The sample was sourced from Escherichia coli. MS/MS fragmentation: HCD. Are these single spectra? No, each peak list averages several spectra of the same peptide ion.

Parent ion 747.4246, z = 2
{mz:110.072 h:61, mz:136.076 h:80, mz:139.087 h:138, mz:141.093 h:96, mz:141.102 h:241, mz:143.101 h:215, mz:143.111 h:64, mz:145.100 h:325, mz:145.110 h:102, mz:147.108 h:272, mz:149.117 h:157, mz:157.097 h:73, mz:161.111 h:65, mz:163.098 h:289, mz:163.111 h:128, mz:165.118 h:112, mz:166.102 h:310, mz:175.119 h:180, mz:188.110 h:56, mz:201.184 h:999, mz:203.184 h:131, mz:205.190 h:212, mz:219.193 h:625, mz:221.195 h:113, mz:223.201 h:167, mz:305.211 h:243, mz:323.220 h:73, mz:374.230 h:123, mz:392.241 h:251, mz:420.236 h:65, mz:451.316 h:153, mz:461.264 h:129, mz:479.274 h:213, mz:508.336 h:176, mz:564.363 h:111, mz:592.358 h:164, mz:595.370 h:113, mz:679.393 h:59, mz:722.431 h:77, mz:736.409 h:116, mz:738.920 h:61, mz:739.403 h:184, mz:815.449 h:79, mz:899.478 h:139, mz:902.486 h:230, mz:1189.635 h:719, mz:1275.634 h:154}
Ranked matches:
* [+304.2054]-SSISGYSGK[+304.2054] - secure
Modifications: an iTRAQ 8-plex tag on the N-terminus and an iTRAQ 8-plex tag on K9
Chemical formula: C51[13C]14H108N16[15N]2O21
Calculated monoisotopic mass: 1492.8347 Da
Explained intensity: 26%
Cleavages seen: 8 of 8
Protein: NAD-dependent dihydropyrimidine dehydrogenase subunit PreA (preA, P25889)
Protein's organism: Escherichia coli
Residues the ladder does not order: none
Marked peaks:
{mz:110.072 h:61 assignment:n/a, mz:136.076 h:80 assignment:immonium Y, mz:139.087 h:138 assignment:n/a, mz:141.093 h:96 assignment:n/a, mz:141.102 h:241 assignment:n/a, mz:143.101 h:215 assignment:n/a, mz:143.111 h:64 assignment:n/a, mz:145.100 h:325 assignment:n/a, mz:145.110 h:102 assignment:n/a, mz:147.108 h:272 assignment:n/a, mz:149.117 h:157 assignment:n/a, mz:157.097 h:73 assignment:n/a, mz:161.111 h:65 assignment:n/a, mz:163.098 h:289 assignment:n/a, mz:163.111 h:128 assignment:n/a, mz:165.118 h:112 assignment:n/a, mz:166.102 h:310 assignment:n/a, mz:175.119 h:180 assignment:n/a, mz:188.110 h:56 assignment:n/a, mz:201.184 h:999 assignment:n/a, mz:203.184 h:131 assignment:n/a, mz:205.190 h:212 assignment:n/a, mz:219.193 h:625 assignment:n/a, mz:221.195 h:113 assignment:n/a, mz:223.201 h:167 assignment:n/a, mz:305.211 h:243 assignment:whole tag, mz:323.220 h:73 assignment:n/a, mz:374.230 h:123 assignment:n/a, mz:392.241 h:251 assignment:b1, mz:420.236 h:65 assignment:n/a, mz:451.316 h:153 assignment:y1, mz:461.264 h:129 assignment:b2-H2O, mz:479.274 h:213 assignment:b2, mz:508.336 h:176 assignment:y2, mz:564.363 h:111 assignment:a3, mz:592.358 h:164 assignment:b3, mz:595.370 h:113 assignment:y3, mz:679.393 h:59 assignment:b4, mz:722.431 h:77 assignment:n/a, mz:736.409 h:116 assignment:b5, mz:738.920 h:61 assignment:n/a, mz:739.403 h:184 assignment:n/a, mz:815.449 h:79 assignment:y5, mz:899.478 h:139 assignment:b6, mz:902.486 h:230 assignment:y6, mz:1189.635 h:719 assignment:n/a, mz:1275.634 h:154 assignment:n/a}